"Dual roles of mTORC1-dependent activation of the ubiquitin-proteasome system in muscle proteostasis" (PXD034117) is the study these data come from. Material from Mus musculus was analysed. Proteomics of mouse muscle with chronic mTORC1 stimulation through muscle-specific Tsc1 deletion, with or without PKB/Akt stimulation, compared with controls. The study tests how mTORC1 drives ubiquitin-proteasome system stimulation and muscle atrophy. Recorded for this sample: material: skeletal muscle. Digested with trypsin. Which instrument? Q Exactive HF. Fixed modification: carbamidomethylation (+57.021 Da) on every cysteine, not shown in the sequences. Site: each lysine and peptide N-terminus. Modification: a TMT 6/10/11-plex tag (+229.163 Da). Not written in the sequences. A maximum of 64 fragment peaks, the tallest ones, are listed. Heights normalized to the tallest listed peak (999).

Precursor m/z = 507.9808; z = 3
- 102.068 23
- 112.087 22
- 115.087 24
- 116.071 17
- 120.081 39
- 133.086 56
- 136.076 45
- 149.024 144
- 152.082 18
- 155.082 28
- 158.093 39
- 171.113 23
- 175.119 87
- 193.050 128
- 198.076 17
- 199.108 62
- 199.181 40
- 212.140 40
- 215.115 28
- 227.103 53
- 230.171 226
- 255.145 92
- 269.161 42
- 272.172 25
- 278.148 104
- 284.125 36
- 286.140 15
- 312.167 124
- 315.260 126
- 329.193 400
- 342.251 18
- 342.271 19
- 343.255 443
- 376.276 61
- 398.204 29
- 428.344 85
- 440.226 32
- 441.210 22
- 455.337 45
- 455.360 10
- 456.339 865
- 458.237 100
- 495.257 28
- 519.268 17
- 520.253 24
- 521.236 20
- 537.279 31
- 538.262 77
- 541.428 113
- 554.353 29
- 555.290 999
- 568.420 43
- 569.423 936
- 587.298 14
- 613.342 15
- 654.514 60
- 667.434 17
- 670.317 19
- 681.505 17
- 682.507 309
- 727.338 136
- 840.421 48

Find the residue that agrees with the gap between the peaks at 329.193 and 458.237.
The gap is 129.044, which matches glutamate (E), residue mass 129.043.

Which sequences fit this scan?
LLLLIGDPEGPR (prob. 99%)

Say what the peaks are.
112.087 is imm(R-17) | 155.082 is int GP | 158.093 is y1-17 | 171.113 is int IG | 175.119 is y1 | 199.108 is int PE-28 | 227.103 is int PE | 230.171 is tag ion | 255.145 is y2-17 | 272.172 is y2 | 278.148 is y5(2+) | 284.125 is int PEG | 286.140 is int IGD | 312.167 is y3-17 | 315.260 is a1 | 329.193 is y3 | 343.255 is b1 | 428.344 is a2 | 440.226 is y4-18 | 441.210 is y4-17 | 456.339 is b2 | 458.237 is y4 | 537.279 is y5-18 | 538.262 is y5-17 | 541.428 is a3 | 555.290 is y5 | 569.423 is b3 | 654.514 is a4 | 670.317 is y6 | 682.507 is b4 | 727.338 is y7 | 840.421 is y8

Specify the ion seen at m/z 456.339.
Ion: b2. m/z: 456.339. Corresponds to the first 2 residues (LL), charge 1+.

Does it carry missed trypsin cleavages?
No, none.